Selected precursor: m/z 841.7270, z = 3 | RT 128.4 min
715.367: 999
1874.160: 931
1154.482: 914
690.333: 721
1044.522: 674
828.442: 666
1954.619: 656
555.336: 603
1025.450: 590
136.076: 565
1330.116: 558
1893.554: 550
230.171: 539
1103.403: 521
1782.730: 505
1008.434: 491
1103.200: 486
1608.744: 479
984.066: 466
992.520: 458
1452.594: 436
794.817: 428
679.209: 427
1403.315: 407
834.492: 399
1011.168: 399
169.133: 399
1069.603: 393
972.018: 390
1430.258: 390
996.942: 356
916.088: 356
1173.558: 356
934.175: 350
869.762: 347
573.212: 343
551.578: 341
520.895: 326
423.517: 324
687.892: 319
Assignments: 690.33: y5 | 1025.45: y8 | 1154.48: y9 | 555.34: b3 | 715.37: b4 | 828.44: b5 | 1044.52: b7 | 1173.56: b8 | 1008.43: y8-NH3 | 136.08: immonium Y | 230.17: tag ion
Best candidate: [+229.1629]-LPDC[+57.0215]ITDEPVEGYDYQHSR (confidence 90%)
Modified residues: a TMT 6/10/11-plex tag on the N-terminus and carbamidomethylation on C4; Chemical formula: C106[13C]4H164N27[15N]O38S; Calculated monoisotopic mass: 2522.1587 Da; Mass error: +0.2 ppm; Matched intensity: 36%; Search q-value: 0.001; Precursor neutral mass: 2522.159 Da; Residues the ladder does not order: L1-D3, T6-D7, P9-V10, G12-D14, Y15-R19

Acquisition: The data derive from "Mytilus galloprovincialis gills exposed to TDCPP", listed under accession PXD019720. The biological material was derived from Mytilus galloprovincialis. Sample details: run type: fraction series; material: gills; mixed conditions: control, solvent control (acetone) and TDCPP 10 µg/L at 7 and 28 days; extract: high pH reversed-phase peptide fraction; fraction: fraction 1. Proteolysis was carried out with trypsin. Note that the instrument was LTQ Orbitrap Elite.